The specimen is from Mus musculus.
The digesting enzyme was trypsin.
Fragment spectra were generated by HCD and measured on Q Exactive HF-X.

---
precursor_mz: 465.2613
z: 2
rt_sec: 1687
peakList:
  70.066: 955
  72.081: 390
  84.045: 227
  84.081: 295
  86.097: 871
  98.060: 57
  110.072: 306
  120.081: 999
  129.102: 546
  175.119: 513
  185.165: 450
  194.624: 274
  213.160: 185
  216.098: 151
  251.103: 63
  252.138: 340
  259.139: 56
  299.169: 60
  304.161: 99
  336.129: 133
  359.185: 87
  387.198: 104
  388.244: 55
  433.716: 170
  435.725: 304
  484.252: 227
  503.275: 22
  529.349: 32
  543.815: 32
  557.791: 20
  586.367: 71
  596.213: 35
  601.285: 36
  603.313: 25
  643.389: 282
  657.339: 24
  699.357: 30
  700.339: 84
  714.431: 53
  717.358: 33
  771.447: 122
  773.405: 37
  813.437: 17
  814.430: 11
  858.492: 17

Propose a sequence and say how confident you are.
ASGAGGQLLR [secure]

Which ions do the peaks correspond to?
84.045 = imm(Q-NH3); 86.097 = imm(L/I); 175.119 = y1; 216.098 = b3; 299.169 = internal-GQL; 529.349 = y4; 586.367 = y5; 643.389 = y6; 714.431 = y7; 771.447 = y8

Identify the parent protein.
Lysine-specific demethylase 4B (Kdm4b, Q91VY5), residues 896 to 905.

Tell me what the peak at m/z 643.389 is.
The ion observed at m/z 643.389 is y6. It represents the last 6 residues (GGQLLR), charge 1+.